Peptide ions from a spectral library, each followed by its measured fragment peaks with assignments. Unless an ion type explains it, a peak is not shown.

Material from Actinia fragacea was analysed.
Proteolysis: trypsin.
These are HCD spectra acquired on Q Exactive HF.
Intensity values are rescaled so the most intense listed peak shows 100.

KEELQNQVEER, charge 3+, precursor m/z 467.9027
101.071	39	immonium Q
102.055	16	immonium E
158.092	14	y1-NH3
175.118	58	y1
240.133	22	b2-H2O
258.143	14	b2
304.160	50	y2
387.185	18	b3
415.192	29	y3-H2O
433.202	100	y3
500.269	34	b4
532.270	71	y4
628.326	18	b5
643.299	15	y5-NH3
774.368	17	y6
853.399	13	b7-NH3
Estimated probability: 99%